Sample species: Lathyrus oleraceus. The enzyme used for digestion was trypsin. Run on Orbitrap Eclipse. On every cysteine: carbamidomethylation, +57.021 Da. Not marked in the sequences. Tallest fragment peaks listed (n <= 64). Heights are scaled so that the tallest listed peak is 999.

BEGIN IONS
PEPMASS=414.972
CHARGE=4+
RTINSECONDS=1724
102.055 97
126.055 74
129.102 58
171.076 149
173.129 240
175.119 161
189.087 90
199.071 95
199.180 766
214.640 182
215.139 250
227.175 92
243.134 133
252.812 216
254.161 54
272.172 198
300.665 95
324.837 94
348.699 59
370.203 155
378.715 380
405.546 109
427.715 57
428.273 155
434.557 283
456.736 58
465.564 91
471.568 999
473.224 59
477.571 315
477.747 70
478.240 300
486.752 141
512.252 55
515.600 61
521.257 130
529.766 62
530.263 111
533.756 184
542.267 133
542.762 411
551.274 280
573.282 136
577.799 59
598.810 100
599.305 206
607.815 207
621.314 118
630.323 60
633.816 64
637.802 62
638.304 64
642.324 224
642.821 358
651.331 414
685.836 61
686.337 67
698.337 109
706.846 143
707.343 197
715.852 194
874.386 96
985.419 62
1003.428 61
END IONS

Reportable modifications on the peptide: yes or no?
None.

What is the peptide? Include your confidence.
LIESLETDRGDRPR, probability 99%

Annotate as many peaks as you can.
102.055: immonium E | 175.119: y1 | 199.180: a2 | 214.640: y3++ | 215.139: int. IE-CO | 227.175: b2 | 243.134: int. IE | 252.812: y6+++ | 254.161: y2-H2O | 272.172: y2 | 300.665: y5++ | 324.837: y8+++ | 370.203: y6-NH3++ | 378.715: y6++ | 405.546: y10+++ | 427.715: y7-NH3++ | 428.273: y3 | 434.557: y11+++ | 477.571: y12+++ | 477.747: y8-H2O++ | 478.240: y8-NH3++ | 486.752: y8++ | 542.267: y9-H2O++ | 542.762: y9-NH3++ | 551.274: y9++ | 598.810: y10-H2O++ | 599.305: y10-NH3++ | 607.815: y10++ | 642.324: y11-H2O++ | 642.821: y11-NH3++ | 651.331: y11++ | 706.846: y12-H2O++ | 707.343: y12-NH3++ | 715.852: y12++

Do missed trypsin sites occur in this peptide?
The chain stayed uncut after R9, which makes 1.

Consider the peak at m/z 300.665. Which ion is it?
That peak, m/z 300.665, is y5++: the last 5 residues (GDRPR), charge 2+.

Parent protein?
Peptidyl-prolyl cis-trans isomerase (KIW84_066604, A0A9D5ABT5, Pisum sativum), residues 222 to 235.

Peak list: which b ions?
b2.